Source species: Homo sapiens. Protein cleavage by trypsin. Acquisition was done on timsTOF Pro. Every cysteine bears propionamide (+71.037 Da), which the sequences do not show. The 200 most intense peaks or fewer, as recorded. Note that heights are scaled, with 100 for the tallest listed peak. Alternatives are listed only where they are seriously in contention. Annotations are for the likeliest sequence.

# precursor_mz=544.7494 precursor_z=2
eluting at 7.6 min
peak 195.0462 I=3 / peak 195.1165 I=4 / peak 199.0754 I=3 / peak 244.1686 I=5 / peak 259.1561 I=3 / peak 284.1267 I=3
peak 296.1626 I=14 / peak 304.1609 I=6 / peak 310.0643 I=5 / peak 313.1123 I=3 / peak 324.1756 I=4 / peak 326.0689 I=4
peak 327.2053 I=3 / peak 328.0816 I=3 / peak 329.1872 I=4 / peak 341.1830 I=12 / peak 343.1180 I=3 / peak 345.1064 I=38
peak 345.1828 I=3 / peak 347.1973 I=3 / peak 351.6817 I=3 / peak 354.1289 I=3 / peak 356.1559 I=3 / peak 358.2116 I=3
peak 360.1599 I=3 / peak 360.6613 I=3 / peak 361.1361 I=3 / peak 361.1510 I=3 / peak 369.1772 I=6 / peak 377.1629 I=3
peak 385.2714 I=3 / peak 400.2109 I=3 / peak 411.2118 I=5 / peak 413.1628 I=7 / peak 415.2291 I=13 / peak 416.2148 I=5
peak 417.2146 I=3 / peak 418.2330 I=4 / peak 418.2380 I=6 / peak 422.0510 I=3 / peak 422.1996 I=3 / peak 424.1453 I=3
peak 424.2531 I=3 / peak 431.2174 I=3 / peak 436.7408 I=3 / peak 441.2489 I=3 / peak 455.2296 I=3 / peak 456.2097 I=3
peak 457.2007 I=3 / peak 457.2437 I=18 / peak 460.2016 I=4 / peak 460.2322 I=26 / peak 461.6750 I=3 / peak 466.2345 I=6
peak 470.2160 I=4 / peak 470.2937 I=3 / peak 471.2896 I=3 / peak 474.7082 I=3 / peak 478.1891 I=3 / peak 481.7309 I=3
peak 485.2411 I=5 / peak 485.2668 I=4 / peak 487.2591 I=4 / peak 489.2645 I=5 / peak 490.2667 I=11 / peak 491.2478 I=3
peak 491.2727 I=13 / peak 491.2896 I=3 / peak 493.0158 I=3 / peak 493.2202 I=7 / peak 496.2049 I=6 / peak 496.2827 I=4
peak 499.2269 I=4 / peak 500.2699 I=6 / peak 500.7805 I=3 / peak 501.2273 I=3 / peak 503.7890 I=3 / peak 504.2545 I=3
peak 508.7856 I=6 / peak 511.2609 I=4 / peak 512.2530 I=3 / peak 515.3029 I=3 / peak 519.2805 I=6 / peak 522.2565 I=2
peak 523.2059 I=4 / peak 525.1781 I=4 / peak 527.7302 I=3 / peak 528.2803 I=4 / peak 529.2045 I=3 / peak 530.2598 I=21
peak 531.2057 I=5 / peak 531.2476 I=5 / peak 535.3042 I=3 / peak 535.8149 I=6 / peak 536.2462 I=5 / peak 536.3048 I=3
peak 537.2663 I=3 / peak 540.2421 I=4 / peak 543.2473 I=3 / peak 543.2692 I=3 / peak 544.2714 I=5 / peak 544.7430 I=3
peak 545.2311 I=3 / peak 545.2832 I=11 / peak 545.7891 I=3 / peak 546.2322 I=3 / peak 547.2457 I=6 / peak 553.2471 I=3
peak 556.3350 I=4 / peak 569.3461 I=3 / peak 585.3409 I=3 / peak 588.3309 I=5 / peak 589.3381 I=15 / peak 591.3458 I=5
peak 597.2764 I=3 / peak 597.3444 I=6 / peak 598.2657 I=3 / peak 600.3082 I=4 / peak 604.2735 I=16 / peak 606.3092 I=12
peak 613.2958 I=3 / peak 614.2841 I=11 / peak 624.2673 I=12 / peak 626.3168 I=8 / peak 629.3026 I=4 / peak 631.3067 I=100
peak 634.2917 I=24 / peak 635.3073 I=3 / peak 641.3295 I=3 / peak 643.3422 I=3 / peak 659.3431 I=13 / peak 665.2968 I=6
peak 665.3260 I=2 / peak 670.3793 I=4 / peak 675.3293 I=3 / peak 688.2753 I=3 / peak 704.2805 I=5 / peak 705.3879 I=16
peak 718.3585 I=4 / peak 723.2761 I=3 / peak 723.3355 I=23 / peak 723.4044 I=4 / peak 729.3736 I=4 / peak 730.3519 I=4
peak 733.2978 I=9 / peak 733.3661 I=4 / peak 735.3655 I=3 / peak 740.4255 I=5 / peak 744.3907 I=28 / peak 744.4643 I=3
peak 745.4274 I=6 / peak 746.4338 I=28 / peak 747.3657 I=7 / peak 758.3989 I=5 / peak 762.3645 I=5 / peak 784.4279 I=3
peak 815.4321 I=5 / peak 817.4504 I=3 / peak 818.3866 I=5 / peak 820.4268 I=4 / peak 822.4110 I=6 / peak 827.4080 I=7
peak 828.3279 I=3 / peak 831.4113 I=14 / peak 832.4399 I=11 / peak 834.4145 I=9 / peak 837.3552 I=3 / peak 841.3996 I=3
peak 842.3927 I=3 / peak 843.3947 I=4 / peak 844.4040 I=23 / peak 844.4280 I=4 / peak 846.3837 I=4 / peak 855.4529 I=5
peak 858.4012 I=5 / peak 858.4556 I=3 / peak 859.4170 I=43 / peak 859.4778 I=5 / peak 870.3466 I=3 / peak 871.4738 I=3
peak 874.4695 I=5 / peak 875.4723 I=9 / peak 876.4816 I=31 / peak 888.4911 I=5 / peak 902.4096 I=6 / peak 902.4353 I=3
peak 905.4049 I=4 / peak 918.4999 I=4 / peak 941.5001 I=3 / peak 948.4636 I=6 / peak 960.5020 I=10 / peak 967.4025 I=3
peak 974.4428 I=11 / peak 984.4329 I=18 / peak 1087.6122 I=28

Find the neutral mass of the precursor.
M = (m/z − 1.00728) × 2 = 1087.484 Da.

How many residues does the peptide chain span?
A total of 10 residues.

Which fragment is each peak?
- 244.1686: y_2+
- 328.0816: b_3-NH3+
- 341.1830: y_3-NH3+
- 345.1064: b_3+
- 358.2116: y_3+
- 415.2291: y_4+
- 512.2530: y_5-H2O+
- 530.2598: y_5+
- 613.2958: y_6-H2O+
- 614.2841: y_6-NH3+
- 631.3067: y_6+
- 744.3907: y_7+
- 841.3996: y_8-H2O+
- 842.3927: y_8-NH3+
- 859.4170: y_8+
- 974.4428: y_9+

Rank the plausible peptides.
NDDITDGNPK, probability 99%

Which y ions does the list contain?
y2, y3, y4, y5, y6, y7, y8 and y9.

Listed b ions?
b3.

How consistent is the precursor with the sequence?
By calculation the m/z is 544.7464, which means an error of +5.6 ppm.